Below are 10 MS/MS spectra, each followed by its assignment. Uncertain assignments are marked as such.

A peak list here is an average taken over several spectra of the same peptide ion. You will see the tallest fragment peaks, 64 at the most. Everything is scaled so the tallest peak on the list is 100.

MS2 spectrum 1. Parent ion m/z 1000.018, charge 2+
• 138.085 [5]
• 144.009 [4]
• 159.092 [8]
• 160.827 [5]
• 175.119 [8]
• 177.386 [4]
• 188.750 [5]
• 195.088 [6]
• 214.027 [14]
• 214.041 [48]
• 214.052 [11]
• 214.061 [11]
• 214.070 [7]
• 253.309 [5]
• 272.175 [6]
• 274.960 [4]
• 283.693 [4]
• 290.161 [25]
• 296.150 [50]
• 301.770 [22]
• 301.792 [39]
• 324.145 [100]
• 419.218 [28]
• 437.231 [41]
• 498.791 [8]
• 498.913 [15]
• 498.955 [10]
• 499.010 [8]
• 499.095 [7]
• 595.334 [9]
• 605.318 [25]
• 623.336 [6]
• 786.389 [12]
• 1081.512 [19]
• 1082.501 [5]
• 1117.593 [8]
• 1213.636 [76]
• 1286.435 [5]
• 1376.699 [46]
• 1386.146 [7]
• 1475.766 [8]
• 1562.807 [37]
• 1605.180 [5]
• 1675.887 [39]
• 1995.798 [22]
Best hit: HWISVYPGEEISEALLR
Certainty: probable, 90%
Could also be: none
Formula: C92H139N23O27
Intensity explained: 59%
Backbone bonds with an ion: 6 of 16
Protein match: Uncharacterized protein YbdF (ybdF, P0AAT2)
Location: 81-97
Marked peaks: 175.12 (y1), 1213.64 (y11), 1376.70 (y12), 1475.77 (y13), 1562.81 (y14), 1675.89 (y15), 324.15 (b2), 437.23 (b3), 623.34 (b5), 786.39 (b6), 419.22 (b3-H2O), 605.32 (b5-H2O), 296.15 (a2), 595.33 (a5), 159.09 (imm(W))

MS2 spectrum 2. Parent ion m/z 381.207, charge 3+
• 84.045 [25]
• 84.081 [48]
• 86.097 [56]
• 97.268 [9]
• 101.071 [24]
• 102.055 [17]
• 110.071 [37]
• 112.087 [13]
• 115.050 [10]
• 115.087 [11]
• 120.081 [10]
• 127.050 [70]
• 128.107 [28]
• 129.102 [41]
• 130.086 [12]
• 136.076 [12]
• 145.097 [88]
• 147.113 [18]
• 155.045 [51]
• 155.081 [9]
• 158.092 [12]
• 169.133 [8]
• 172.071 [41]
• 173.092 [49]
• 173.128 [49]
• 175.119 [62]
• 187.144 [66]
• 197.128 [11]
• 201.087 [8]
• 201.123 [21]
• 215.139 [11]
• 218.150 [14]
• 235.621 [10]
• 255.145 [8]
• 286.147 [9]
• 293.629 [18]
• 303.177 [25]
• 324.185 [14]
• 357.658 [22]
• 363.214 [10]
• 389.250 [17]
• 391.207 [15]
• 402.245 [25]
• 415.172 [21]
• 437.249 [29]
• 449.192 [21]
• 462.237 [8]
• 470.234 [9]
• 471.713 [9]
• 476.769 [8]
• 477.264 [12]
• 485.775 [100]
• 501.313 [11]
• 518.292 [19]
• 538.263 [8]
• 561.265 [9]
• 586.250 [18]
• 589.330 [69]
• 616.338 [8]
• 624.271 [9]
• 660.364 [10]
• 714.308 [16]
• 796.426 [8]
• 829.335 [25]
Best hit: GNPTRDVVQR
Certainty: secure, 99%
Could also be: none
Formula: C46H80N18O16
Intensity explained: 32%
Backbone bonds with an ion: 7 of 9
Protein match: Cystathionine gamma-synthase (metB, P00935)
Location: 50-59
Marked peaks: 175.12 (y1), 303.18 (y2), 402.25 (y3), 501.31 (y4), 616.34 (y5), 437.25 (y7++), 485.78 (y8++), 324.19 (y8+++), 172.07 (b2), 158.09 (y1-NH3), 286.15 (y2-NH3), 476.77 (y8-H2O++), 477.26 (y8-NH3++), 155.05 (b2-NH3), 624.27 (b6-NH3), 470.23 (int PTRD), 84.05 (imm(Q-NH3)), 101.07 (imm(Q)), 112.09 (imm(R-NH3))

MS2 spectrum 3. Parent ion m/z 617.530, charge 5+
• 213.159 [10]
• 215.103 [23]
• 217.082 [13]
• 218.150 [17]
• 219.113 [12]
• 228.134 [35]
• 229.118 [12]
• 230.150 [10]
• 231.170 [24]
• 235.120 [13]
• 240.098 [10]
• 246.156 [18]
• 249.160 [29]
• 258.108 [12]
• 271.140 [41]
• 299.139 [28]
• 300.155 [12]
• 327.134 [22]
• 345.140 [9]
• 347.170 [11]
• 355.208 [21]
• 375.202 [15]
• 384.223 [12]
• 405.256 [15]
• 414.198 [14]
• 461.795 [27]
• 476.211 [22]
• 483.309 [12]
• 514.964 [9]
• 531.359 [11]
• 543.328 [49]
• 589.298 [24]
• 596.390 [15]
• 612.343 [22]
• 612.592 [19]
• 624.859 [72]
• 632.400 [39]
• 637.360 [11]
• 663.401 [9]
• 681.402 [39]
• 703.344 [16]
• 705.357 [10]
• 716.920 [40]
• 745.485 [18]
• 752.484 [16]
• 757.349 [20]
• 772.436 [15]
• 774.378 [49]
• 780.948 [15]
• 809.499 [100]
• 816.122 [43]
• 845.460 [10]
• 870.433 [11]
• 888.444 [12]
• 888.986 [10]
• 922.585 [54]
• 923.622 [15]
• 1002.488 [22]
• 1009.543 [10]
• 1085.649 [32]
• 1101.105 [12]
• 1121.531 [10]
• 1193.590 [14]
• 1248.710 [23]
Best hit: GVN[+0.9840]LFAGDKYAGLSEQALYYIGGVIKHAK
Certainty: secure, 98%
Could also be: none
Formula: C143H219N35O41
Intensity explained: 56%
Backbone bonds with an ion: 13 of 28
Protein match: Glutamine synthetase (glnA, P0A9C5)
Location: 279-307
Marked peaks: 218.15 (y2), 355.21 (y3), 483.31 (y4), 596.39 (y5), 752.48 (y7), 809.50 (y8), 405.26 (y8++), 922.59 (y9), 461.80 (y9++), 1085.65 (y10), 543.33 (y10++), 1248.71 (y11), 624.86 (y11++), 681.40 (y12++), 716.92 (y13++), 780.95 (y14++), 888.99 (y16++), 772.44 (y14-NH3++), 757.35 (b8-H2O), 213.16 (int VI), 215.10 (int VN[+0.9840]), 217.08 (int SE), 219.11 (int FA), 228.13 (int IGG), 229.12 (int N[+0.9840]L), 240.10 (int EQ-H2O), 258.11 (int EQ), 299.14 (int YY-CO), 327.13 (int YY), 345.14 (int SEQ)

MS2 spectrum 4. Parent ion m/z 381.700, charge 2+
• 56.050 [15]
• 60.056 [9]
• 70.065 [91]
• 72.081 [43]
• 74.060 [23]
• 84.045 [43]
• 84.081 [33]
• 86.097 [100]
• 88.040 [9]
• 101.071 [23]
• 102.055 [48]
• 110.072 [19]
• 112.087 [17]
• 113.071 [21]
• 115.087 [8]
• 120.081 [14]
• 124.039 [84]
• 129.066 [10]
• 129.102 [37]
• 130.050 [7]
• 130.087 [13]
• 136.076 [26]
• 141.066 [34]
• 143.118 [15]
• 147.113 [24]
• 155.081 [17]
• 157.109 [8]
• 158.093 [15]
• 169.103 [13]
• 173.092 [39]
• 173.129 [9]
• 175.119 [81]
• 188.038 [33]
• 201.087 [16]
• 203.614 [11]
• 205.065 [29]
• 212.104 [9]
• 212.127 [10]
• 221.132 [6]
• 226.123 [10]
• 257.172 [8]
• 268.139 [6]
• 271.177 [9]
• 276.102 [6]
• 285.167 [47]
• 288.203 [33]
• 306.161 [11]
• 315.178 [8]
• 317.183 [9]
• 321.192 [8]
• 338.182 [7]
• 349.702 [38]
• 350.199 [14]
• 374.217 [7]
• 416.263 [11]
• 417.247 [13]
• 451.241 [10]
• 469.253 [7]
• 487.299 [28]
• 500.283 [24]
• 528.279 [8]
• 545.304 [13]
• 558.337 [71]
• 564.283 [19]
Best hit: GM[+15.9949]AAQIR
Certainty: secure, 99%
Could also be: none
Formula: C30H55N11O10S
Intensity explained: 38%
Backbone bonds with an ion: 5 of 6
Protein match: N-acetylmuramoyl-L-alanine amidase AmiC (amiC, P63883)
Location: 86-92
Marked peaks: 175.12 (y1), 288.20 (y2), 416.26 (y3), 487.30 (y4), 558.34 (y5), 205.07 (b2), 276.10 (b3), 157.11 (y1-H2O), 158.09 (y1-NH3), 271.18 (y2-NH3), 141.07 (b2-CH4SO), 212.10 (b3-CH4SO), 349.70 (prec-CH4SO++), 84.05 (imm(Q-NH3)), 86.10 (imm(L/I)), 101.07 (imm(Q)), 112.09 (imm(R-NH3)), 350.20 (prec-CH4SO++ 13C)

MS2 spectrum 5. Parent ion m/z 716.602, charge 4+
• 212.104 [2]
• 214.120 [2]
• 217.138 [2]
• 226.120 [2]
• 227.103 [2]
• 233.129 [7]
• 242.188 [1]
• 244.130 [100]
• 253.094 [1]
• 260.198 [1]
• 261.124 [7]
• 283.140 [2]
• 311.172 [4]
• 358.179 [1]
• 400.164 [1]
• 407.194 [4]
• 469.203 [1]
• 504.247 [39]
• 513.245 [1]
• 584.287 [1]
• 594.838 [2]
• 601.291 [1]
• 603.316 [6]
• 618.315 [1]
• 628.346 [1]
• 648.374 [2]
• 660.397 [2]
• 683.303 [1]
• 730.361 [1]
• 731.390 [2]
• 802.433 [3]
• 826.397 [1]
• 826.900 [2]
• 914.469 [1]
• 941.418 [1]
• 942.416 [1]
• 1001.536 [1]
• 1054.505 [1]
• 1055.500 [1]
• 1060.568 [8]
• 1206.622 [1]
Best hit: HDFIAN[+0.9840]GGELKPQENPNAQAIQDDLK
Certainty: favoured, 65%
Could also be: HDFIANGGELKPQEN[+0.9840]PNAQAIQDDLK, outside chance, 20%
Too few site-determining ions to place the modification firmly.
Protein match: Intermembrane phospholipid transport system lipoprotein MlaA (mlaA, P76506)
Location: 221-246
Marked peaks (first sequence): 260.20 (y2), 618.32 (y5), 731.39 (y6), 802.43 (y7), 1001.54 (y9), 253.09 (b2), 400.16 (b3), 513.25 (b4), 584.29 (b5), 942.42 (b9), 1055.50 (b10), 826.40 (b15++), 242.19 (y2-H2O), 601.29 (y5-NH3), 826.90 (b15++ 13C)

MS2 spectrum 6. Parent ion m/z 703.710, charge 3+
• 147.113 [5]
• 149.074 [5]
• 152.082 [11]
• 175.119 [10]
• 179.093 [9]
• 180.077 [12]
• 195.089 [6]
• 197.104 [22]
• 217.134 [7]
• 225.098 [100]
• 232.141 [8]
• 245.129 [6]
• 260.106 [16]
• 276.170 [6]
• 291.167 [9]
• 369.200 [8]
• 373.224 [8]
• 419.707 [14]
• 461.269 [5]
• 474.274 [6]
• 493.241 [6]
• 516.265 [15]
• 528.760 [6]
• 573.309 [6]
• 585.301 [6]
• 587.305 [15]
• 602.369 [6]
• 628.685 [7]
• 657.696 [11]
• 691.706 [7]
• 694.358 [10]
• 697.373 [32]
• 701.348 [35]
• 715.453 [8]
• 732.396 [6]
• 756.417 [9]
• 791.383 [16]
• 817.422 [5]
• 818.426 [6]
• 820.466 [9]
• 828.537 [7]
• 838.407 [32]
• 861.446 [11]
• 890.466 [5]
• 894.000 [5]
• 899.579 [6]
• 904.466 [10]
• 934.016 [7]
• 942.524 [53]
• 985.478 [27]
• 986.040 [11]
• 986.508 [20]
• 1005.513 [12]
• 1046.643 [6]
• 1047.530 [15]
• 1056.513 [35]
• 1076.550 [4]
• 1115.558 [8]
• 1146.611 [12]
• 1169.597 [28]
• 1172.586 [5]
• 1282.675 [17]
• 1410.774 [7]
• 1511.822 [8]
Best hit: HSPFKTKIIAFHN[+0.9840]AFHGR
Certainty: probable, 90%
Could also be: none
Formula: C99H145N29O23
Intensity explained: 26%
Backbone bonds with an ion: 6 of 17
Protein match: Acetylornithine/succinyldiaminopimelate aminotransferase (argD, P18335)
Location: 127-144
Marked peaks: 175.12 (y1), 232.14 (y2), 369.20 (y3), 516.27 (y4), 587.31 (y5), 225.10 (b2), 934.02 (y16-H2O++), 461.27 (b8-H2O++), 197.10 (a2), 373.22 (int PFK), 474.27 (int PFKT), 602.37 (int PFKTK), 715.45 (int PFKTKI)

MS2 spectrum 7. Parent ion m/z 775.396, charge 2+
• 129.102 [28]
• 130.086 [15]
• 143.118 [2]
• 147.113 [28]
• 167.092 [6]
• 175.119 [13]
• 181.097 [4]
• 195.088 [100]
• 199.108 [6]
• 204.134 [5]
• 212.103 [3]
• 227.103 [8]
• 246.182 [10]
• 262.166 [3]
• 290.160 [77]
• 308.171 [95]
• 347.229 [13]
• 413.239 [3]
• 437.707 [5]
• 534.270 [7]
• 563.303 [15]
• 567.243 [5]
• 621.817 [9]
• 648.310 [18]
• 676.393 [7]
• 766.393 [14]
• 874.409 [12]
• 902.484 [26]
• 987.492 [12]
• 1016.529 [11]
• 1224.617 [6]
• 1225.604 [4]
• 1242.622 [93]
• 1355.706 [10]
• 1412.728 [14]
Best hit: HGLPENPEISETVK
Certainty: secure, 99%
Could also be: none
Formula: C67H108N18O24
Intensity explained: 96%
Backbone bonds with an ion: 10 of 13
Protein match: Formate dehydrogenase-O iron-sulfur subunit (fdoH, P0AAJ5)
Location: 238-251
Marked peaks: 147.11 (y1), 246.18 (y2), 347.23 (y3), 563.30 (y5), 676.39 (y6), 902.48 (y8), 1016.53 (y9), 1242.62 (y11), 621.82 (y11++), 1355.71 (y12), 1412.73 (y13), 195.09 (b2), 308.17 (b3), 534.27 (b5), 648.31 (b6), 874.41 (b8), 437.71 (b8++), 987.49 (b9), 129.10 (y1-H2O), 130.09 (y1-NH3), 1224.62 (y11-H2O), 1225.60 (y11-NH3), 290.16 (b3-H2O), 167.09 (a2), 766.39 (prec-H2O++), 199.11 (int PE-CO), 212.10 (int NP), 227.10 (int PE), 567.24 (int PENPE)

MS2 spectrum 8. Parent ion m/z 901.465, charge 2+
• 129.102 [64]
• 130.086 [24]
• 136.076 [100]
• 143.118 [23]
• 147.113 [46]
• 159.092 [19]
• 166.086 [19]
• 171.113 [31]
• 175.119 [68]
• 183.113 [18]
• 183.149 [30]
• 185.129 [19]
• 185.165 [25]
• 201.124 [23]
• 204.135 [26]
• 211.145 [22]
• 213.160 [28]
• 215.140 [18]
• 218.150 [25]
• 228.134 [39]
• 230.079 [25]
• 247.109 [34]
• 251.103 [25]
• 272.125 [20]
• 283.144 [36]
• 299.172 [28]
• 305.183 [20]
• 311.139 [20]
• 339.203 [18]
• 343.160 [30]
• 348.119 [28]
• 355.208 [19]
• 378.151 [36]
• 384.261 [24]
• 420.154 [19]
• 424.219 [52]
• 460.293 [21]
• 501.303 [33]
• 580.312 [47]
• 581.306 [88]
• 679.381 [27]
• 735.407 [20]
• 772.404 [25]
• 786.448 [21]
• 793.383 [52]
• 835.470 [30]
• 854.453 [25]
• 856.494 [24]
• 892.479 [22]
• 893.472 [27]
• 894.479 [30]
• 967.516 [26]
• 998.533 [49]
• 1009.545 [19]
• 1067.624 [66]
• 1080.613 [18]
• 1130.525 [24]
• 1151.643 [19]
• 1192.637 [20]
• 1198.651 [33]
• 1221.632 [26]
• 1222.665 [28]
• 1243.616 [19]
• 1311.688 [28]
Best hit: GLAGLFIEAHPDPEHAK
Certainty: secure, 98%
Could also be: none
Formula: C82H124N22O24
Intensity explained: 26%
Backbone bonds with an ion: 9 of 16
Protein match: 2-dehydro-3-deoxyphosphooctonate aldolase (kdsA, P0A715)
Location: 232-248
Marked peaks: 147.11 (y1), 218.15 (y2), 355.21 (y3), 581.31 (y5), 793.38 (y7), 1130.53 (y10), 1243.62 (y11), 171.11 (b2), 299.17 (b4), 1009.55 (b10), 1221.63 (b12), 129.10 (y1-H2O), 130.09 (y1-NH3), 201.12 (y2-NH3), 143.12 (a2)

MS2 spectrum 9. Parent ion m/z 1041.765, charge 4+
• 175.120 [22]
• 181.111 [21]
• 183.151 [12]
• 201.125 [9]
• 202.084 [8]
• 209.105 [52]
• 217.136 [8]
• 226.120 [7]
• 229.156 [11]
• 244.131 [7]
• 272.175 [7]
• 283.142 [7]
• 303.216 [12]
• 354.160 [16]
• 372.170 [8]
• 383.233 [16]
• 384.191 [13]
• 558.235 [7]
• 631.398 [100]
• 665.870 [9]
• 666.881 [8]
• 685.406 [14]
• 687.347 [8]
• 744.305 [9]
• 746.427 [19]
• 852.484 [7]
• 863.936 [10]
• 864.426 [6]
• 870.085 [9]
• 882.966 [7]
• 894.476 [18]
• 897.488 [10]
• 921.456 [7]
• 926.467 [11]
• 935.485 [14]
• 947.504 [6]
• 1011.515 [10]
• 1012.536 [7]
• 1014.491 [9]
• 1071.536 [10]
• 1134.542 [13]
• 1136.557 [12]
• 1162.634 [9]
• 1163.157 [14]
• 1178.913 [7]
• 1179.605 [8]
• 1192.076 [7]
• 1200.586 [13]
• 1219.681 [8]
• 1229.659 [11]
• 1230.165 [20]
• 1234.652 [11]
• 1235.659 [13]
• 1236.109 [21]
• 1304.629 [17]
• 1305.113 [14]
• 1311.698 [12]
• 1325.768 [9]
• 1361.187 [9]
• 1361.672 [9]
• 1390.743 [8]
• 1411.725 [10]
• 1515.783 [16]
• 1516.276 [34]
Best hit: HAYGEGEKYVPLVLHAQMLWDELSRHNEDDPIFVR
Certainty: secure, 99%
Could also be: none
Formula: C188H279N51O55S
Intensity explained: 56%
Backbone bonds with an ion: 16 of 34
Marked peaks: 175.12 (y1), 631.40 (y5), 746.43 (y6), 863.94 (y14++), 921.46 (y15++), 1014.49 (y16++), 1136.56 (y18++), 1200.59 (y19++), 1236.11 (y20++), 1304.63 (y21++), 870.09 (y21+++), 1361.19 (y22++), 1515.78 (y25++), 209.11 (b2), 372.17 (b3), 558.24 (b5), 744.31 (b7), 1134.54 (b10), 882.97 (b16++), 1192.08 (y19-NH3++), 354.16 (b3-H2O), 181.11 (a2), 201.13 (int LS), 864.43 (y14++ 13C), 1305.11 (y21++ 13C), 1361.67 (y22++ 13C), 1516.28 (y25++ 13C)

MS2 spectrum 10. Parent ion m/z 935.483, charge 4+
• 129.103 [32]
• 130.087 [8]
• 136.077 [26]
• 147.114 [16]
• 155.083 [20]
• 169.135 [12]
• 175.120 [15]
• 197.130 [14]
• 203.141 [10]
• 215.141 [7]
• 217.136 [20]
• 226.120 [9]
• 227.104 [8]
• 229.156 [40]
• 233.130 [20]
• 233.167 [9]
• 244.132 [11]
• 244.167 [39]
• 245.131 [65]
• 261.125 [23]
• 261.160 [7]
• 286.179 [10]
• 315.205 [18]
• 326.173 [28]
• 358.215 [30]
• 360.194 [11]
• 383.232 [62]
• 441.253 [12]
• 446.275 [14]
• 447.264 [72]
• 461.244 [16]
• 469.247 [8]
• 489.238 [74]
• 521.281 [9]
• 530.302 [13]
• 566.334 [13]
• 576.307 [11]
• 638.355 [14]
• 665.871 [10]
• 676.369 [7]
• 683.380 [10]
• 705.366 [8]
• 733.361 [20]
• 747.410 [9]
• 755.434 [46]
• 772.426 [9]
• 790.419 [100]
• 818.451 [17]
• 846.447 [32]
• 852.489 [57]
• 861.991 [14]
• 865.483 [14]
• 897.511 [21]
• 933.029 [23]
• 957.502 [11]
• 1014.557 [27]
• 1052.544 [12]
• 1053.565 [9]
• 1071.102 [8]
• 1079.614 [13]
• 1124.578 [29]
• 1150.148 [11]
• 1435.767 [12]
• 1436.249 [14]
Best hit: GSVGIGIPGMPETEDGTLYAANVPAASGKPLRADLSAR
Certainty: probable, 90%
Could also be: none
Formula: C161H264N46O54S
Intensity explained: 19%
Backbone bonds with an ion: 12 of 37
Protein match: N-acetyl-D-glucosamine kinase (nagK, P75959)
Location: 58-95
Marked peaks: 175.12 (y1), 446.28 (y4), 755.43 (y15++), 861.99 (y17++), 897.51 (y18++), 933.03 (y19++), 1014.56 (y20++), 1071.10 (y21++), 1150.15 (y23++), 957.50 (y28+++), 1052.54 (y31+++), 244.13 (b3), 226.12 (b3-H2O), 566.33 (b7-H2O), 136.08 (imm(Y))

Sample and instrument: Sample: Escherichia coli. Peptide fragmentation: HCD.